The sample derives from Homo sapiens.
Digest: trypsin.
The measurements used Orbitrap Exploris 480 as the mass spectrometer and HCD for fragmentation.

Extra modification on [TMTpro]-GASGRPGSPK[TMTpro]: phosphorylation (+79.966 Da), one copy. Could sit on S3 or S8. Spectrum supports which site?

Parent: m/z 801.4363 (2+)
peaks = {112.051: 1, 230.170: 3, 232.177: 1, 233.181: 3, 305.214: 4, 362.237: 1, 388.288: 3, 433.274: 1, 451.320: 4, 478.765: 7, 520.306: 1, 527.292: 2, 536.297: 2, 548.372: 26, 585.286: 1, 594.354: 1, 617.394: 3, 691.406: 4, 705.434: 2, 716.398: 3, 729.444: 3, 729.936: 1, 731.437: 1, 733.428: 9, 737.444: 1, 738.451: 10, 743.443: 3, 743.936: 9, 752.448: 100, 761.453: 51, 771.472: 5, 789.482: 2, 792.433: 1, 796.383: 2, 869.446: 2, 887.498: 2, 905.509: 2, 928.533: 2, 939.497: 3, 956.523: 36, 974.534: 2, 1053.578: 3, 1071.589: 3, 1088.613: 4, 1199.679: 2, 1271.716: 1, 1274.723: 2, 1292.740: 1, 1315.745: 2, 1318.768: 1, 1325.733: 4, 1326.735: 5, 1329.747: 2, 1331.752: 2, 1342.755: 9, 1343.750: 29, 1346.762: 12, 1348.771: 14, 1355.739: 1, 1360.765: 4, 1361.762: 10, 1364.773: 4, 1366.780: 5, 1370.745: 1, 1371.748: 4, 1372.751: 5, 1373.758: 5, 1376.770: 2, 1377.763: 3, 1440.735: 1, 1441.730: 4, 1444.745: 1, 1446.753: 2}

The evidence from b5 at 733.428, y5 at 869.446 and b7 at 887.498 fits S8 and not S3. The modification is assigned to S8: [TMTpro]-GASGRPGS[Phospho]PK[TMTpro].

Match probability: 99%
Ions assigned: 451.320 = y1, 548.372 = y2, 869.446 = y5, 362.237 = b1, 433.274 = b2, 520.306 = b3, 733.428 = b5, 887.498 = b7, 617.394 = y3-H3PO4, 771.472 = y5-H3PO4, 716.398 = b5-NH3, 956.523 = b8-H3PO4, 478.765 = b8-H3PO4^2, 1053.578 = b9-H3PO4, 527.292 = b9-H3PO4^2, 705.434 = a5, 752.448 = prec-H3PO4^2, 792.433 = prec-H2O^2, 305.214 = cleaved tag